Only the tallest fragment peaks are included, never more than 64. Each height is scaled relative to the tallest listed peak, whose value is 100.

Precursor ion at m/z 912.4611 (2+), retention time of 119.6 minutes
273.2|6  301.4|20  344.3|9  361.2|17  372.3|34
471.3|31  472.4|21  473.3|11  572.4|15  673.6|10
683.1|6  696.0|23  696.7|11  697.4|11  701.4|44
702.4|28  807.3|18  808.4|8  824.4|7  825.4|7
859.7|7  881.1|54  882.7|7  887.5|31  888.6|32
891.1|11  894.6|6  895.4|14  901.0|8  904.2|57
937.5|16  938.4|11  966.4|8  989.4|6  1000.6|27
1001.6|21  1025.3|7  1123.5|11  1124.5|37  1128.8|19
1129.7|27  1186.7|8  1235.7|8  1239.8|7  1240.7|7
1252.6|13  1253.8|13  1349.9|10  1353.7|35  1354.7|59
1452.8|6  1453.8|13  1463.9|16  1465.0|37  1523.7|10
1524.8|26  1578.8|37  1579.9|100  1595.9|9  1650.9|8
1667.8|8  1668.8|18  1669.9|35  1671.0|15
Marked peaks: [(701.4, "b5"), (1578.8, "b12"), (1353.7, "y11"), (372.3, "b2"), (887.5, "b6"), (471.3, "b3"), (1000.6, "b7"), (1001.6, "b7 13C"), (301.4, "b1"), (1128.8, "b8"), (361.2, "y3"), (937.5, "y8"), (1463.9, "b11"), (572.4, "b4"), (1252.6, "y10"), (1123.5, "y9"), (938.4, "y8 13C"), (673.6, "a5"), (1523.7, "y13"), (344.3, "a2"), (1235.7, "y10-NH3"), (824.4, "y7"), (859.7, "a6"), (1452.8, "y12"), (273.2, "a1")]
Candidate: (tmt)-AAVTEWLQGYDDAR
Estimated probability: 99%
Modified residues: a TMT 6/10/11-plex tag on the N-terminus | Molecular formula: C78[13C]4H123N20[15N]O26 | Calculated mass: 1822.9053 Da | Precursor mass error: +1.3 ppm | Precursor neutral mass: 1822.908 Da | Residues whose order the peaks leave open: G9-D11, A13-R14

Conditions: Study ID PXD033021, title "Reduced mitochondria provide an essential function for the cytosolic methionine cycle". This sample is of Paratrimastix pyriformis origin. Experimental condition: material: cells; tmt channels: differential centrifugation subcellular fractions (LOPIT). Proteins were subjected to digestion with trypsin. Spectra were recorded on Orbitrap Fusion using CID fragmentation. Expect fragment mass errors of up to 0.5 m/z.